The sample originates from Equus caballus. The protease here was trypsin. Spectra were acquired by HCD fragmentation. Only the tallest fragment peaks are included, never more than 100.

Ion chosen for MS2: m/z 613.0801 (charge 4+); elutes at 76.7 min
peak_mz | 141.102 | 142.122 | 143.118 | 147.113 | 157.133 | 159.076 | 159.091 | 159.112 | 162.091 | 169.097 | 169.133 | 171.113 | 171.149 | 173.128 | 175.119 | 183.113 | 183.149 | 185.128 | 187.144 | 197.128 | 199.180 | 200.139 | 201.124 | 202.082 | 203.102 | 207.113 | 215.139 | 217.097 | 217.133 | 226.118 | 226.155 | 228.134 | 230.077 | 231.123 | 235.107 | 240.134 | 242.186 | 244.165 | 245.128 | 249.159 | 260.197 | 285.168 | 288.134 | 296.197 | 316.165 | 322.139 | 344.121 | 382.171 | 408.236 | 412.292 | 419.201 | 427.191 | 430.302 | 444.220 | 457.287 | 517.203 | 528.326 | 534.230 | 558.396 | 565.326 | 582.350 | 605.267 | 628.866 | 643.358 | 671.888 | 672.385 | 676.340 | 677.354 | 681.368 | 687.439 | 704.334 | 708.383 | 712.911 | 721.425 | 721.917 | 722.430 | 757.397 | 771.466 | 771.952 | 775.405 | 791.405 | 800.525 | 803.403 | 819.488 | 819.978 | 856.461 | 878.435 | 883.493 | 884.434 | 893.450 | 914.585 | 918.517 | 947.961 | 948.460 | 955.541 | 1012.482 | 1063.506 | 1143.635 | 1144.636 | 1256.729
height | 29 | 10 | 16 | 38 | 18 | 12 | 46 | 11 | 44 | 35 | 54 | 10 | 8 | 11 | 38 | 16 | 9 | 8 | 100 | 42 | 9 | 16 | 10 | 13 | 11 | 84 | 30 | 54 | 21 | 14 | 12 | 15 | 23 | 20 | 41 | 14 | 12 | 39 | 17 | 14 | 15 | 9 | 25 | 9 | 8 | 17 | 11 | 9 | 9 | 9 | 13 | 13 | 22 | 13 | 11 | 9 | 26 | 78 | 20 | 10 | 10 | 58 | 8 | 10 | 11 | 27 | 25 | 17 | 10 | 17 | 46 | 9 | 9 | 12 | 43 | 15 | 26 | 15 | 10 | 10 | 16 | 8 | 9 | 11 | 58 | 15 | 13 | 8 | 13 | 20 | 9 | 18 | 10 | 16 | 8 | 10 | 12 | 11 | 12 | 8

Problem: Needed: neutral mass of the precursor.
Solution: The calculation (m/z − 1.00728) × 4 returns 2448.291 Da.

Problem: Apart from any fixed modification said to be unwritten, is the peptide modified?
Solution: No.

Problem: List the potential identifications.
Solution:
1. FSAYIKNSNPALNDNLEKGLLK: 0.99

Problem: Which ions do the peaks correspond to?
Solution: y1 at 147.113; y2 at 260.197; y3++ at 187.144; y4 at 430.302; y5 at 558.396; y6 at 687.439; y7 at 800.525; y10 at 1143.635; y11 at 1256.729; y11++ at 628.866; y13++ at 712.911; b2 at 235.107; y2-H2O at 242.186; y4-H2O at 412.292; b2-H2O at 217.097; b3-H2O at 288.134; b8-H2O at 893.450; a2 at 207.113; internal-SAY at 322.139; internal-NDN at 344.121; internal-KNSN at 444.220; y10 isotope at 1144.636

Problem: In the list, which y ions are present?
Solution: y1, y2, y3, y4, y5, y6, y7, y10, y11 and y13.

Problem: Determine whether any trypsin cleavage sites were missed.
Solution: The missed-cleavage count is 2, with no cut after K6 and K18.

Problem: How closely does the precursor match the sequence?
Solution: The calculated m/z equals 613.0826; accordingly, the error equals -4.1 ppm.

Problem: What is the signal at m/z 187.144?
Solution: At m/z 187.144 the ion is y3++, which denotes the last 3 residues (LLK), charge 2+.